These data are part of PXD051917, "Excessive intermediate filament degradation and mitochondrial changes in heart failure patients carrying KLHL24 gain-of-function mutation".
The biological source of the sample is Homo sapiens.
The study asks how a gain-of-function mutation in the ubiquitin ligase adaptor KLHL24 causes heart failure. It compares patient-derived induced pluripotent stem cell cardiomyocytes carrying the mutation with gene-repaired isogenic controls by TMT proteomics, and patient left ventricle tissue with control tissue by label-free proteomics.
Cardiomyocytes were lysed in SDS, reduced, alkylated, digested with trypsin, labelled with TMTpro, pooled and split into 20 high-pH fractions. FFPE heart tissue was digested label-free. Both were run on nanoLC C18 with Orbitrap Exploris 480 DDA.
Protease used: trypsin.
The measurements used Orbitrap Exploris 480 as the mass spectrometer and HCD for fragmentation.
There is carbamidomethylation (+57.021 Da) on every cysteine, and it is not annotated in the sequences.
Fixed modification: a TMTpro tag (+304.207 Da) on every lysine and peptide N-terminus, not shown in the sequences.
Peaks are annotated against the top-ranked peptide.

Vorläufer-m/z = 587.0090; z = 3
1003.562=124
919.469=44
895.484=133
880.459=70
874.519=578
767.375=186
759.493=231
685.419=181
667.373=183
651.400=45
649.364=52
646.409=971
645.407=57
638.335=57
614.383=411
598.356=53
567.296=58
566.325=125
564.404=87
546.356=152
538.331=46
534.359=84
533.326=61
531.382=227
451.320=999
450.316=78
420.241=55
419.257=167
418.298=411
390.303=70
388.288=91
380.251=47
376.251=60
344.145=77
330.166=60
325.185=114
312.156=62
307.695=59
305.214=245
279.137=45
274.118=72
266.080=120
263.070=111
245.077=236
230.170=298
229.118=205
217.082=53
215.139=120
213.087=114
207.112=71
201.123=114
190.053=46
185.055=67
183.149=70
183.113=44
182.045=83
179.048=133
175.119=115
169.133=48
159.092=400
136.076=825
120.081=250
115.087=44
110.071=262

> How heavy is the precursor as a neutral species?
The m/z less the proton mass (1.00728), all multiplied by 3, is 1758.005 Da.

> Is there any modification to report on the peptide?
No, none to report.

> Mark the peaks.
451.320: y1 | 614.383: y2 | 307.695: y2++ | 685.419: y3 | 418.298: b1 | 531.382: b2 | 646.409: b3 | 759.493: b4 | 874.519: b5 | 1003.562: b6 | 390.303: a1 | 201.123: internal LD-CO | 217.082: internal DE-CO | 229.118: internal LD | 245.077: internal DE | 344.145: internal DLD | 136.076: imm. Y | 305.214: tag ion

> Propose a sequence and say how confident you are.
LLDLDEAAYK
Probability: 0.99

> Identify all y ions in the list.
y1, y2 and y3.

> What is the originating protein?
Growth arrest-specific protein 6 (GAS6, Q14393), residues 652 to 661.